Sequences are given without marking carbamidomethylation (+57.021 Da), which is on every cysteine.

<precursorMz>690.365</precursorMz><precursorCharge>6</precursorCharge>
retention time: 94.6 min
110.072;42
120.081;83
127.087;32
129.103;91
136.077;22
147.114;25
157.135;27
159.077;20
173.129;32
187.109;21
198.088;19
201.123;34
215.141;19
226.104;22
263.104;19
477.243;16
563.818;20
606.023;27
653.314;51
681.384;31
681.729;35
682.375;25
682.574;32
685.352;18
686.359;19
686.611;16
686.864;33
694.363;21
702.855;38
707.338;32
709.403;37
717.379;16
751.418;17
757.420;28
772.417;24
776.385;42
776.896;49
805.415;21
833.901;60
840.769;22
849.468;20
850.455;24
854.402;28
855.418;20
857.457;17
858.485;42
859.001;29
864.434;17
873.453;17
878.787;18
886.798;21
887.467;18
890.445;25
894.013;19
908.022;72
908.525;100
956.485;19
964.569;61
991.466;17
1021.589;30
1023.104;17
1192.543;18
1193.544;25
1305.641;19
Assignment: ADVLAHLRQLRLQGGSVLNTGSALDFVLSNHFTETGGSR
Conf.: fairly confident
Calculated monoisotopic mass: 4136.1515 Da
Matched intensity: 44%
Bond coverage: 14 of 38
Protein match: Collagen alpha-3(VI) chain isoform X2 (COL6A3, A0A6J0UD58)
Location: 705-743
Species: Pogona vitticeps
Order not fixed by the main ion series: A1-S16, T20-A23, S29-N30, T33-E34, T35-R39
Peak assignments: H immonium at 110.072 | F immonium at 120.081 | a2 at 159.077 | y5 at 477.243 | y12++ at 653.314 | b19+++ at 681.384 | y13++ at 702.855 | y7 at 707.338 | y14++ at 776.385 | y15++ at 833.901 | y8 at 854.402 | b16++ at 858.485 | y16++ at 890.445 | b17++ at 908.022 | b17++ iso1 at 908.525 | b18++ at 964.569 | y9 at 991.466 | b19++ at 1021.589 | y11 at 1192.543 | y11 iso1 at 1193.544 | y12 at 1305.641

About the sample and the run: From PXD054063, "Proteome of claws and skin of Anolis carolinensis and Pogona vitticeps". Species in the dataset: Anolis carolinensis and Pogona vitticeps. Recorded for this sample: material: back skin. The protease here was trypsin. The peptide ions were fragmented by HCD; the mass spectrometer was Orbitrap Exploris 480.